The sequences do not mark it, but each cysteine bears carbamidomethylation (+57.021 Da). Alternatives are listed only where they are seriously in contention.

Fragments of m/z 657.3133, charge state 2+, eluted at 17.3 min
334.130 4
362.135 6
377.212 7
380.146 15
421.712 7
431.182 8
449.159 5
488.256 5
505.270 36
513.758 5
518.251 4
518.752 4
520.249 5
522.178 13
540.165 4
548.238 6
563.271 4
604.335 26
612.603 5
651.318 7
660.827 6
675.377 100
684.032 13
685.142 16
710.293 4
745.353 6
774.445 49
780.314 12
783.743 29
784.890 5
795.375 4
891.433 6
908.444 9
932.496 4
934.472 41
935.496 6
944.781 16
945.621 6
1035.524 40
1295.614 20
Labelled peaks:
m/z 362.135: b3-18
m/z 377.212: y3
m/z 380.146: b3
m/z 488.256: y4-17
m/z 505.270: y4
m/z 604.335: y5
m/z 675.377: y6
m/z 710.293: b6
m/z 774.445: y7
m/z 934.472: y8
m/z 1035.524: y9
Call: DYTCVAVQTTR (confidence 99%)
PTMs: only the fixed ones
Monoisotopic mass: 1312.6082 Da
Error: +3.0 ppm
Bond coverage: 7 of 10
Neutral mass: 1312.612 Da
Residues the ladder does not order: D1-Y2, T9-R11

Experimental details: Organism: Pythium sp. PV So7. Recorded for this sample: strain: Pi-S; material: cell-free culture filtrate; medium: Sabouraud dextrose broth; time: 7 days; treatment: 37 °C (body temperature). The protease here was trypsin. Recorded on Bruker Daltonics micrOTOF series.